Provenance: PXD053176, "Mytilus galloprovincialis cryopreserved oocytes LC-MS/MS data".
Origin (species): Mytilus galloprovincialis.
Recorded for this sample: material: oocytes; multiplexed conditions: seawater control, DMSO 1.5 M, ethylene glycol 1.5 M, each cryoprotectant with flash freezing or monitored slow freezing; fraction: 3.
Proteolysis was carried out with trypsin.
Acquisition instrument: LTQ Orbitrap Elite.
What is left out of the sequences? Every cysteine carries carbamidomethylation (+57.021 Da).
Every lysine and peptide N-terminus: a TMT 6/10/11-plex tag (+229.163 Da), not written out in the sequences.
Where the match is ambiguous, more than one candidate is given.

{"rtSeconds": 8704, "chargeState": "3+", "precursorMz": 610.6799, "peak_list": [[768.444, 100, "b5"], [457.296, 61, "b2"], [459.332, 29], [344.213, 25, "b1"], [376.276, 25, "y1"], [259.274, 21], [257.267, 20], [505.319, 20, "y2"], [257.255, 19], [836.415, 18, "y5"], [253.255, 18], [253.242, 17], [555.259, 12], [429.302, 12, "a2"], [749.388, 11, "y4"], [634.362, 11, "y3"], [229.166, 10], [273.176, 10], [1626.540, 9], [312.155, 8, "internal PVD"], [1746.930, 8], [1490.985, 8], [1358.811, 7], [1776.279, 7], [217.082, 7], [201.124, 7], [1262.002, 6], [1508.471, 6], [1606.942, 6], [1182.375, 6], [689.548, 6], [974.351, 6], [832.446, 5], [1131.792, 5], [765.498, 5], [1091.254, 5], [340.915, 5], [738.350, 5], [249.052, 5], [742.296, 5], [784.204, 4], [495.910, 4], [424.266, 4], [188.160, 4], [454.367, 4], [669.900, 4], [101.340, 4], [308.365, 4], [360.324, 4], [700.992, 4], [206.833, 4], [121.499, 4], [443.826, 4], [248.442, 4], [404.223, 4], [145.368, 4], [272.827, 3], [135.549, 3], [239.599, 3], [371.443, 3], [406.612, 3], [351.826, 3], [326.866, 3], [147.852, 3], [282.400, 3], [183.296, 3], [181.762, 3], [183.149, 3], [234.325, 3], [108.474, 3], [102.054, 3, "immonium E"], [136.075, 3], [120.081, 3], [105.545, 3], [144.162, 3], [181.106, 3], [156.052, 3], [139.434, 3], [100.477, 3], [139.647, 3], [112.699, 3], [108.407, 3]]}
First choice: NLPVDLLSDEEK
Conf.: near certain
Modifications: only the fixed ones
Cleavages seen: 8 of 11
From protein: Short/branched chain specific acyl-CoA dehydrogenase, mitochondrial (MGAL_10B006823, A0A8B6DBZ7)
Location: 46-57
Observed mass: 1829.018 Da